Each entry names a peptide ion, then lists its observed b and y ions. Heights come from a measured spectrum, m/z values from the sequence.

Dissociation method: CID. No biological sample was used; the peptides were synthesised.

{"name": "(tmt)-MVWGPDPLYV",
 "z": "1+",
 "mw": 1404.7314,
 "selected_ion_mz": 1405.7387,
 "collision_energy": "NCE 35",
 "moz": [460.279, 491.286, 646.358, 703.366, 760.388, 915.460, 946.467, 1012.512, 1045.535, 1125.596, 1288.660],
 "rel_int": [60, 10, 130, 100, 20, 999, 80, 10, 20, 160, 240],
 "ann": ["b2+", "y4+", "b3+", "y6+", "y7+", "b6+", "y8+", "b7+", "y9+", "b8+", "b9+"]}

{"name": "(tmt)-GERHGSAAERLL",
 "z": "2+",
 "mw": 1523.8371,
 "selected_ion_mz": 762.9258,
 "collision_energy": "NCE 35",
 "moz": [287.192, 401.287, 416.234, 427.228, 462.746, 498.265, 530.330, 555.312, 562.786, 572.335, 601.367, 619.834, 640.836, 672.404, 697.379, 709.394, 766.416, 816.457, 853.448, 924.485, 953.516, 995.522, 1109.617, 1124.565],
 "rel_int": [34, 305, 152, 17, 34, 68, 271, 457, 169, 237, 51, 610, 965, 68, 999, 322, 34, 186, 51, 51, 406, 51, 102, 322],
 "ann": ["b1+", "y3+", "b2+", "b6++", "b7++", "b8++", "y4+", "y10++", "b9++", "b3+", "y5+", "y11++", "b10++", "y6+", "b11++", "b4+", "b5+", "y8+", "b6+", "b7+", "y9+", "b8+", "y10+", "b9+"]}

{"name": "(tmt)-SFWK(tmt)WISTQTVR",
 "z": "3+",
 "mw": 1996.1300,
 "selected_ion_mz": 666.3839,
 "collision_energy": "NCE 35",
 "moz": [274.187, 317.202, 375.235, 464.271, 495.772, 503.294, 504.308, 597.347, 604.341, 650.350, 653.889, 674.401, 691.373, 697.405, 747.929, 767.441, 804.457, 811.958, 840.975, 862.482, 912.016, 990.537, 1193.687],
 "rel_int": [64, 129, 64, 226, 32, 161, 999, 967, 226, 354, 516, 129, 709, 516, 226, 354, 387, 354, 580, 612, 516, 483, 32],
 "ann": ["y2+", "b1+", "y3+", "b2+", "y8++", "y4+", "b4++", "b5++", "y5+", "b3+", "b6++", "y9++", "y6+", "b7++", "b8++", "y10++", "y7+", "b9++", "y11++", "b10++", "b11++", "y8+", "b5+"]}

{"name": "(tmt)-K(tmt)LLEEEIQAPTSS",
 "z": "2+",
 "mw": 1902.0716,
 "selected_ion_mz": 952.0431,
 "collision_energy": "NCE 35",
 "moz": [391.182, 462.219, 587.428, 590.278, 600.866, 657.408, 700.512, 721.437, 756.956, 805.482, 813.596, 856.006, 899.522, 1071.681, 1200.724, 1313.808, 1441.867, 1512.904],
 "rel_int": [150, 70, 70, 10, 310, 280, 30, 939, 999, 30, 60, 60, 30, 60, 130, 220, 240, 420],
 "ann": ["y4+", "y5+", "b1+", "y6+", "b6++", "b7++", "b2+", "b8++", "b9++", "b10++", "b3+", "b11++", "b12++", "b5+", "b6+", "b7+", "b8+", "b9+"]}

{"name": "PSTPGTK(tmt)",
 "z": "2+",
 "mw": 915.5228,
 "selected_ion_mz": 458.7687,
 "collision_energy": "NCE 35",
 "moz": [185.092, 286.140, 316.202, 366.726, 376.276, 410.242, 440.214, 477.323, 534.345, 541.262, 631.398, 732.445, 819.477],
 "rel_int": [21, 193, 183, 365, 75, 11, 591, 64, 86, 11, 999, 64, 32],
 "ann": ["b2+", "b3+", "y4++", "y5++", "y1+", "y6++", "b5+", "y2+", "y3+", "b6+", "y4+", "y5+", "y6+"]}

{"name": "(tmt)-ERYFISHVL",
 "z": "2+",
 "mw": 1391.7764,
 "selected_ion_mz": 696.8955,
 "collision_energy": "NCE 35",
 "moz": [359.213, 368.229, 455.261, 469.768, 513.284, 515.314, 568.345, 581.814, 631.348, 678.377, 825.446, 878.477, 938.530, 1025.562, 1034.578, 1162.621],
 "rel_int": [10, 10, 30, 10, 30, 20, 330, 999, 529, 20, 20, 10, 60, 60, 20, 30],
 "ann": ["b1+", "y3+", "y4+", "b5++", "b6++", "b2+", "y5+", "b7++", "b8++", "b3+", "b4+", "y7+", "b5+", "b6+", "y8+", "b7+"]}

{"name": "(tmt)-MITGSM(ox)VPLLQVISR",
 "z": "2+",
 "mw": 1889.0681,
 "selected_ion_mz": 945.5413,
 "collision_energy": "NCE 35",
 "moz": [361.211, 375.235, 414.769, 463.295, 474.303, 575.342, 586.347, 602.362, 629.863, 632.364, 658.374, 715.446, 719.396, 765.440, 828.530, 866.431, 925.583, 965.500, 1024.651, 1062.552, 1171.687, 1175.637, 1258.719, 1288.721, 1315.740, 1416.788, 1515.848, 1529.872, 1628.932, 1715.964],
 "rel_int": [360, 110, 30, 40, 559, 250, 60, 120, 160, 160, 20, 140, 180, 20, 90, 320, 999, 529, 270, 30, 90, 80, 100, 130, 280, 569, 150, 240, 60, 100],
 "ann": ["b1+", "y3+", "y7++", "y8++", "y4+", "b3+", "y10++", "y5+", "y11++", "b4+", "y12++", "y6+", "b5+", "y14++", "y7+", "b6+", "y8+", "b7+", "y9+", "b8+", "y10+", "b9+", "y11+", "b10+", "y12+", "y13+", "b12+", "y14+", "b13+", "b14+"]}

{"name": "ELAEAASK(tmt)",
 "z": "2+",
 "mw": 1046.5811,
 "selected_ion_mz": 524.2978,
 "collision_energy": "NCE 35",
 "moz": [243.134, 303.195, 314.171, 367.716, 376.276, 403.234, 443.214, 459.777, 463.308, 514.251, 534.345, 585.288, 605.382, 672.320, 734.425, 805.462],
 "rel_int": [30, 10, 50, 40, 679, 100, 160, 100, 999, 869, 639, 410, 370, 320, 90, 140],
 "ann": ["b2+", "y4++", "b3+", "y5++", "y1+", "y6++", "b4+", "y7++", "y2+", "b5+", "y3+", "b6+", "y4+", "b7+", "y5+", "y6+"]}

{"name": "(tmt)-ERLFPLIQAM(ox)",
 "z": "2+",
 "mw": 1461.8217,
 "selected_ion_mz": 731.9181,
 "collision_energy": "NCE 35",
 "moz": [493.305, 549.847, 613.877, 649.395, 688.370, 775.466, 985.603, 1098.687, 1226.746, 1297.783],
 "rel_int": [83, 166, 999, 666, 166, 291, 125, 375, 166, 42],
 "ann": ["b6++", "b7++", "b8++", "b9++", "y6+", "b4+", "b6+", "b7+", "b8+", "b9+"]}

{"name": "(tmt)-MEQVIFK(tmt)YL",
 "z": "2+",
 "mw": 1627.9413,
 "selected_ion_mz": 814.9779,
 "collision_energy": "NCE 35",
 "moz": [361.211, 490.253, 570.355, 618.312, 652.423, 667.899, 717.380, 749.431, 799.492, 830.464, 912.576, 977.533, 1011.644, 1139.703, 1268.745],
 "rel_int": [120, 280, 420, 330, 210, 789, 430, 999, 390, 260, 360, 170, 170, 270, 200],
 "ann": ["b1+", "b2+", "y7++", "b3+", "y3+", "b7++", "b4+", "b8++", "y4+", "b5+", "y5+", "b6+", "y6+", "y7+", "y8+"]}

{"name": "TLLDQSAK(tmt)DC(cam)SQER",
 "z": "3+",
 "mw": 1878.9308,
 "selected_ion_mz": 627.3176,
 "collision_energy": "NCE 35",
 "moz": [215.139, 304.162, 328.223, 432.220, 443.250, 519.252, 543.821, 571.309, 576.287, 601.335, 611.806, 655.322, 658.341, 679.283, 681.350, 719.351, 724.866, 729.378, 776.865, 788.896, 794.310, 833.407, 853.417],
 "rel_int": [70, 10, 30, 20, 30, 60, 40, 40, 80, 110, 190, 250, 20, 60, 40, 190, 10, 10, 519, 10, 110, 999, 70],
 "ann": ["b2+", "y2+", "b3+", "y3+", "b4+", "y4+", "b8++", "b5+", "y7++", "b9++", "y8++", "y9++", "b6+", "y5+", "b10++", "y10++", "b11++", "b7+", "y11++", "b12++", "y6+", "y12++", "b13++"]}

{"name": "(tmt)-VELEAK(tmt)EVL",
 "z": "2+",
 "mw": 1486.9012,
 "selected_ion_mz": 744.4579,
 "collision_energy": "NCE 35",
 "moz": [329.239, 458.281, 459.279, 564.855, 571.365, 629.376, 678.911, 700.408, 717.471, 771.445, 788.508, 917.551, 1030.635, 1128.703, 1159.677],
 "rel_int": [90, 190, 30, 250, 80, 999, 859, 190, 70, 60, 200, 120, 160, 10, 180],
 "ann": ["b1+", "b2+", "y6++", "b6++", "b3+", "b7++", "b8++", "b4+", "y4+", "b5+", "y5+", "y6+", "y7+", "b6+", "y8+"]}

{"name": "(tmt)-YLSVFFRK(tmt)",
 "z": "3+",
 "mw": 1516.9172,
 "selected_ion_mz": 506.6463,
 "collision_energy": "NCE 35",
 "moz": [188.642, 266.692, 340.226, 376.276, 393.234, 413.760, 463.295, 532.377, 563.353, 571.832, 593.350, 679.445, 692.418, 826.514, 839.486, 925.582, 986.555, 1012.614, 1125.698],
 "rel_int": [110, 30, 110, 999, 390, 80, 60, 20, 450, 559, 629, 60, 949, 60, 509, 10, 100, 30, 10],
 "ann": ["y1++", "y2++", "y3++", "y1+", "b1+", "y4++", "y5++", "y2+", "y7++", "b7++", "b3+", "y3+", "b4+", "y4+", "b5+", "y5+", "b6+", "y6+", "y7+"]}